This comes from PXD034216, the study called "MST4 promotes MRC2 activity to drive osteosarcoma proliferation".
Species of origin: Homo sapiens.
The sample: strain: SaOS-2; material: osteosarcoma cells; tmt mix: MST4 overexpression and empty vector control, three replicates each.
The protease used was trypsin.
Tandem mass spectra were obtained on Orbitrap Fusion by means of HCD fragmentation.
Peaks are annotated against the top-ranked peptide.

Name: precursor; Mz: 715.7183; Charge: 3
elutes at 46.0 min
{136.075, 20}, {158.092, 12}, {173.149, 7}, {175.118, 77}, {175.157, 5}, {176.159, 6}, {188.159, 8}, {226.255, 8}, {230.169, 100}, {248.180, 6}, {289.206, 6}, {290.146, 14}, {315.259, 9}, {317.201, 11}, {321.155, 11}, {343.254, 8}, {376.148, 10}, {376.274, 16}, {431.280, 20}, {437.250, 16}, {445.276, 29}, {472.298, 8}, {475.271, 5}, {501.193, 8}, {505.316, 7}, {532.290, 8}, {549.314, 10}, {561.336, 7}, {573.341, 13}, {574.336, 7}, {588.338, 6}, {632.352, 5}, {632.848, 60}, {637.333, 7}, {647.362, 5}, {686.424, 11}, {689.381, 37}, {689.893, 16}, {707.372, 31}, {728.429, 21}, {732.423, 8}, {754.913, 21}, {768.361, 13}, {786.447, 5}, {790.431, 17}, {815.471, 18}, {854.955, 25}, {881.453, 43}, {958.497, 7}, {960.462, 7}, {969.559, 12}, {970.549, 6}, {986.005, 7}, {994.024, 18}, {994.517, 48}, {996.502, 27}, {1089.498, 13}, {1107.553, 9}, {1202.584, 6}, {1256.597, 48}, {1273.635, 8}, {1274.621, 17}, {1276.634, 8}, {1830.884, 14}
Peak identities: {"y1": 175.118, "y3": 437.250, "y5": 637.333, "y6": 768.361, "y7": 881.453, "y10": 1256.597, "b1": 317.201, "b3": 532.290, "b4 2+": 445.276, "b7 2+": 632.848, "b8 2+": 689.381, "b9 2+": 754.913, "b10 2+": 790.431, "b11 2+": 854.955, "b13 2+": 986.005, "y1-NH3": 158.092, "y2-NH3": 321.155, "b5-NH3": 969.559, "a1": 289.206, "int. PYD": 376.148, "immonium Y": 136.075, "cleaved tag": 230.169}
Likeliest peptide: (+229.16)-SQSK(+229.16)PYDIMAEVYR - 0.99
Mass error: -0.5 ppm
Backbone bonds with an ion: 9 of 13
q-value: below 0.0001
Source protein: 5'-AMP-activated protein kinase catalytic subunit alpha-2 (PRKAA2, P54646)
Location: 408-421